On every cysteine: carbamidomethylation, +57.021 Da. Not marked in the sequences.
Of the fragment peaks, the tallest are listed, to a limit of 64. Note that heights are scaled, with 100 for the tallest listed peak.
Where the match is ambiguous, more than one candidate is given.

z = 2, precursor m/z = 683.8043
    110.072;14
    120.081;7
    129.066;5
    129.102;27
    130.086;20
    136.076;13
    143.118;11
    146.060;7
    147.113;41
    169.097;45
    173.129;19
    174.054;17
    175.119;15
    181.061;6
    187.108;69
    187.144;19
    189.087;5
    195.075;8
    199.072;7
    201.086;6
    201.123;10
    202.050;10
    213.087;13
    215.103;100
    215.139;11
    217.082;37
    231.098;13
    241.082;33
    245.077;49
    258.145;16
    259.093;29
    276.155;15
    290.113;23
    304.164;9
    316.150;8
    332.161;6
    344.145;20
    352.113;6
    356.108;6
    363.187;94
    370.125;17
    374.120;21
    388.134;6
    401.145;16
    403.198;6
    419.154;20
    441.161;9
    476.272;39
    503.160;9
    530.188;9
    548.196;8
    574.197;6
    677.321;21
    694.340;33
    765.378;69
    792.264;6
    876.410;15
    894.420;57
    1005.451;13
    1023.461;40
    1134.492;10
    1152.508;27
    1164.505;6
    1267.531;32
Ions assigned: y1 +K at 147.11; y2 +E at 276.16; y3 +S at 363.19; y4 +I at 476.27; y5 +W(diox) at 694.34; y6 +A at 765.38; y7 +E at 894.42; y8 +E at 1023.46; y9 +E at 1152.51; y10 +D at 1267.53; b2 +VD at 215.10; b3 +E at 344.15; y1-H2O at 129.10; y1-NH3 at 130.09; y2-H2O at 258.15; y5-NH3 at 677.32; y7-H2O at 876.41; y8-H2O at 1005.45; y9-H2O at 1134.49; a2 at 187.11; a3 at 316.15; int IS-CO at 173.13; int SE-CO at 189.09; int SE-H2O at 199.07; int EA at 201.09; int IS at 201.12; int SE at 217.08; int EE-CO at 231.10; int EE-H2O at 241.08; int DE at 245.08; int EE at 259.09; int AW(diox) at 290.11; int W(diox)I-CO at 304.16; int W(diox)I at 332.16; int DEE-H2O at 356.11; int EEE-H2O at 370.13; int DEE at 374.12; int EEE at 388.13; int EAW(diox)-H2O at 401.15; int AW(diox)I at 403.20; int EAW(diox) at 419.15; int DEEE at 503.16; int EEAW(diox) at 548.20
Best candidate: VDEEEAW(diox)ISEK
Match confidence: strong
Theoretical neutral mass: 1365.5936 Da; Precursor error: +0.3 ppm; Share of listed intensity explained: 82%; Residues the ladder does not order: none

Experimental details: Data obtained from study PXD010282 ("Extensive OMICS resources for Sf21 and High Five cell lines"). Species in the dataset: Spodoptera frugiperda and Trichoplusia ni. Conditions of this sample: strain: Sf21; material: cells; extract: tryptic peptides, high pH reversed-phase prefractionated; method: MaxQuant Andromeda peak list, HCD FTMS. The digestion used trypsin. The peak lists were processed by MaxQuant, which moves fragments of known charge to their 1+ m/z.